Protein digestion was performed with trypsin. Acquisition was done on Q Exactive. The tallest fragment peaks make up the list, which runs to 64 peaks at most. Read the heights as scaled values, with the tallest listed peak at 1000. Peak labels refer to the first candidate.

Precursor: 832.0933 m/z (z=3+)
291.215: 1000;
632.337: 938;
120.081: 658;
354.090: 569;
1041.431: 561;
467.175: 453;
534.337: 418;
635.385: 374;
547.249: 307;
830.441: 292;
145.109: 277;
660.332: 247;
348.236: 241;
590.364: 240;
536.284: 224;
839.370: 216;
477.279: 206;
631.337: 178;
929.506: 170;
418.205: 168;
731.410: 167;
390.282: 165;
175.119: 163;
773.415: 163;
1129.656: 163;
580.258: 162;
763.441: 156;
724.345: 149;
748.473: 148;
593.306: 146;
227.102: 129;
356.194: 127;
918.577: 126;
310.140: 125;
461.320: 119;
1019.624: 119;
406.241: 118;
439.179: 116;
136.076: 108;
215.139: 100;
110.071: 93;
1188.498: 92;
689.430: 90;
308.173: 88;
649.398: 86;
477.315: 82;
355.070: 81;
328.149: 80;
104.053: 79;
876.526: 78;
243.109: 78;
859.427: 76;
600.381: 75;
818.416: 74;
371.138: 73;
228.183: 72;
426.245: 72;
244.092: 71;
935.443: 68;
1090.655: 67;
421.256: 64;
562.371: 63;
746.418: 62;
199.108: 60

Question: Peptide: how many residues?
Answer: Length: 21 residues.

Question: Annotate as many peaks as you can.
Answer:
- y1, 291.215
- immonium F, 120.081
- b8, 1041.431
- y4, 534.337
- y5, 635.385
- intact tag, 145.109
- b3, 536.284
- b6, 839.370
- y2, 390.282
- b5, 724.345
- y6, 748.473
- b4, 593.306
- y8, 918.577
- y9, 1019.624
- immonium Y, 136.076
- b9, 1188.498
- b1, 308.173
- y3, 477.315
- immonium M, 104.053
- b2, 421.256

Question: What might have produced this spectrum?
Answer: [iTRAQ4plex]-YLDGMDSDFTSVTGLLTGSVK[iTRAQ4plex]
Match confidence: secure, 99%
Could also be: nothing close

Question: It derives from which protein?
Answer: BET1-like protein (Bet1l, O35153), residues 52 to 72 (not unique: other genes encoding it, 1).

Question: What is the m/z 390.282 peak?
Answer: Peak at m/z 390.282, assigned y2: the last 2 residues (VK), charge 1+.